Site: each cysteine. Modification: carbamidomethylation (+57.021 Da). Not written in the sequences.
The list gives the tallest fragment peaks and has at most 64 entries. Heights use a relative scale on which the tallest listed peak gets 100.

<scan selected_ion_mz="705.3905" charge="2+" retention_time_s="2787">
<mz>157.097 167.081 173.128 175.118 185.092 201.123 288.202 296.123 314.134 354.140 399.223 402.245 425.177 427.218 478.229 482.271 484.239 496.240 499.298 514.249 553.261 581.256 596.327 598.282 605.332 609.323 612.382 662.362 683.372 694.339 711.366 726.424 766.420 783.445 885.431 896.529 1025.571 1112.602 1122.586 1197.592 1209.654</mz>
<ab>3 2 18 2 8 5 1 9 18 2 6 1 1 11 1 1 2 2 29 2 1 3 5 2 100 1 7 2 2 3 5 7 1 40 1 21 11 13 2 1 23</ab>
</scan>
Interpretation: SIPSEIGNLPNLR
Certainty: 0.99
Modified residues: none | Formula: C61H104N18O20 | Monoisotopic mass: 1408.7674 Da | Backbone bonds with an ion: 11 of 12 | Measured neutral mass: 1408.766 Da | Cleavage: one end was not made by the enzyme
Peak identities:
int(PS-CO)	157.10
int(PS-H2O)	167.08
a2	173.13
y1	175.12
int(PS)	185.09
b2	201.12
y2	288.20
int(PSE-H2O)	296.12
int(PSE)	314.13
y3	402.25
int(IPSE)	427.22
y4-NH3	482.27
int(PSEIG)	484.24
b5-H2O	496.24
y4	499.30
b5	514.25
y11-H2O++	596.33
int(PSEIGN)	598.28
y11++	605.33
b6-H2O	609.32
y5	612.38
y6	726.42
y7-NH3	766.42
y7	783.45
y8	896.53
y9	1025.57
y10	1112.60
b11	1122.59
y11	1209.65

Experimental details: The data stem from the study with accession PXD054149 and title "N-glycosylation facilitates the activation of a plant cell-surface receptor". Organism: Arabidopsis thaliana. Recorded for this sample: material: seedlings, MIK2-HA gel band; genotype: 35S::MIK2-HA overexpression; time: 2 weeks; medium: 1/2 MS plates; extract: anti-HA immunoprecipitation, in-gel trypsin digest. Peptides were generated by digestion with trypsin. For these measurements the instrument was Orbitrap Fusion Lumos and fragmentation was done by HCD.